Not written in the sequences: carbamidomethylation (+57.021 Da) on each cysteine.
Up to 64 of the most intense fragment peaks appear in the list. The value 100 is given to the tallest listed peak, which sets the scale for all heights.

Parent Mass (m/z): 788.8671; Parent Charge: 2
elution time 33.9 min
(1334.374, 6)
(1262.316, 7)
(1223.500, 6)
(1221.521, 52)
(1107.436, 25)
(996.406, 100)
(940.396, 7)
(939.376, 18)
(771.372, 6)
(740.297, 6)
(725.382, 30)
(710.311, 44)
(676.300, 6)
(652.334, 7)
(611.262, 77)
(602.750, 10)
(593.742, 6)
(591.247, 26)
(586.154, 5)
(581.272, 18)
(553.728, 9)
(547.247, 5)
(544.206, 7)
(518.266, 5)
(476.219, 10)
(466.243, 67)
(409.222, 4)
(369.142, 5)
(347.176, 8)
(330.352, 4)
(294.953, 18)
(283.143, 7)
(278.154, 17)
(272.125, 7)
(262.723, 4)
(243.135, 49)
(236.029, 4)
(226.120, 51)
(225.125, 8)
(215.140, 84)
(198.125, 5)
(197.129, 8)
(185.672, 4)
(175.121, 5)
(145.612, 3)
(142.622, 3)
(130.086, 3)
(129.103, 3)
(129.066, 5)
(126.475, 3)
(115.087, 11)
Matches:
1. EIIPQGGGDEDGYAR - 99%
PTMs: none; Elemental formula: C66H101N19O26; Precursor mass error: +2.0 ppm; Matched intensity: 71%; From protein: N-acetylgalactosaminyltransferase 7 (GALNT7, Q86SF2); Position in protein: 339-353; Order not fixed by the main ion series: E1-I2, P4-Q5, G7-D9, Y13-A14
Assignments:
y1: 175.121
internal PQ-CO: 198.125
a2: 215.140
b2-H2O: 225.125
internal PQ: 226.120
b2: 243.135
internal PQG: 283.143
y3: 409.222
y4: 466.243
y11-H2O++: 553.728
y5: 581.272
y12-NH3++: 602.750
y12++: 611.262
y6: 710.311
y9: 939.376
y10: 996.406
y11-NH3: 1107.436
y12: 1221.521

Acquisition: Sample: Homo sapiens. Fragmentation method: HCD.